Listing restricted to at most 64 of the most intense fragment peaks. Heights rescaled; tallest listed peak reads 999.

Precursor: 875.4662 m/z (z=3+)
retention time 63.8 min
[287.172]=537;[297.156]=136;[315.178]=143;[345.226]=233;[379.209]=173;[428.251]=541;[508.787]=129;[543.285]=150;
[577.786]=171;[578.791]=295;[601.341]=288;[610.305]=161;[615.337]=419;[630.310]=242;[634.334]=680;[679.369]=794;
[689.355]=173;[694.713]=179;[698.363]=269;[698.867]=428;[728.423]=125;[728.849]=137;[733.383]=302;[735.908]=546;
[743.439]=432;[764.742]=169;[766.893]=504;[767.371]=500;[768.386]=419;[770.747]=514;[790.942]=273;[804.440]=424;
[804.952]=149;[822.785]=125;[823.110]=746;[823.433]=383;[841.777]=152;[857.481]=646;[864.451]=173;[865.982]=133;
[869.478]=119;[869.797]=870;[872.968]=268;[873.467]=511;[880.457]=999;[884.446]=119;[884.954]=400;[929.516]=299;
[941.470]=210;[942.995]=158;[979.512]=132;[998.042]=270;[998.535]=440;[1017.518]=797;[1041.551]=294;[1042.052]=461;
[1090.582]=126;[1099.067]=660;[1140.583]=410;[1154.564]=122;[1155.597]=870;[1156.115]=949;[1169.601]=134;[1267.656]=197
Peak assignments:
345.226,y_3 +GIR
743.439,y_7
857.481,y_8 +N
1017.518,y_9 +C(cam)
1154.564,y_10 +H
577.786,y_10++
1267.656,y_11 +L
634.334,y_11++
698.363,y_12++ +Q
766.893,y_13++ +H
823.433,y_14++ +L
872.968,y_15++ +V
929.516,y_16++ +L
998.042,y_17++ +H
1041.551,y_18++ +S
1099.067,y_19++ +D
1155.597,y_20++ +L
841.777,y_23+++ +GGV
428.251,b_5
543.285,b_6 +D
630.310,b_7 +S
767.371,b_8 +H
880.457,b_9 +L
979.512,b_10 +V
615.337,b_12++ +LH
679.369,b_13++ +Q
735.908,b_14++ +L
804.440,b_15++ +H
884.446,b_16++ +C(cam)
941.470,b_17++ +N
1140.583,b_21++
689.355,y_12-H2O++
864.451,y_15-NH3++
297.156,b_4-H2O
869.797,precursor-NH3+++
379.209,internal-LHQ
698.867,y_12++ M+1
873.467,y_15++ M+1
998.535,y_17++ M+1
1042.052,y_18++ M+1
Shortlist:
- TGGVLDSHLVLHQLHC(cam)NGVLEGIR (high, 99%)
Modified residues: carbamidomethylation on C16; Share of listed intensity explained: 71%; Cleavages seen: 16 of 23; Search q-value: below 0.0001; Observed mass: 2623.377 Da

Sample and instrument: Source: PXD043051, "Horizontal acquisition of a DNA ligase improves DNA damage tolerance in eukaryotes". The sample is from Adineta vaga. Recorded for this sample: material: whole animal soluble protein extract. Digestion protease: trypsin. The mass spectrometer was timsTOF Pro.